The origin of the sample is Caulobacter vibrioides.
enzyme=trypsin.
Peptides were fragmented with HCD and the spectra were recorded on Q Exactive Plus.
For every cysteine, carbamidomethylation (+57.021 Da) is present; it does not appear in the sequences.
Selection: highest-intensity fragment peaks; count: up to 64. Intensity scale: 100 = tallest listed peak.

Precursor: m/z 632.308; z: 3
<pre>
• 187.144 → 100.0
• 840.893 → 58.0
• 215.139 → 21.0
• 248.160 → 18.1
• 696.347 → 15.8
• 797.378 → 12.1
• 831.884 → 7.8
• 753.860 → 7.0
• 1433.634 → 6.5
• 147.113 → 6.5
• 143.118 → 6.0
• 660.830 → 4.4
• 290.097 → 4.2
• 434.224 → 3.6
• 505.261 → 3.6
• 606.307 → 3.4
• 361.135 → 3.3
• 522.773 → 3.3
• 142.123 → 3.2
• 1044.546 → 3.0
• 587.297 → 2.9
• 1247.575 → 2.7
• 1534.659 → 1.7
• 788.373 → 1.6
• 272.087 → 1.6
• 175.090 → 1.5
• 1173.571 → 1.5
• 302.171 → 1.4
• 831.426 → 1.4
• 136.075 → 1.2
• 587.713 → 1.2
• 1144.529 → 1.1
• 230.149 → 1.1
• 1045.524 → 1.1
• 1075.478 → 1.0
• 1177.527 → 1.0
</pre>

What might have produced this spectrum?
TLSSDAFEGRGPATAGETK
Confidence: 0.99

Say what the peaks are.
147.113 is y1, 248.160 is y2, 434.224 is y4, 505.261 is y5, 606.307 is y6, 831.426 is y9, 1044.546 is y11, 522.773 is y11^2, 587.297 is y12^2, 660.830 is y13^2, 696.347 is y14^2, 753.860 is y15^2, 797.378 is y16^2, 840.893 is y17^2, 215.139 is b2, 302.171 is b3, 230.149 is y2-H2O, 788.373 is y16-H2O^2, 831.884 is y17-H2O^2, 187.144 is a2, 272.087 is int. SSD-H2O, 290.097 is int. SSD, 361.135 is int. SSDA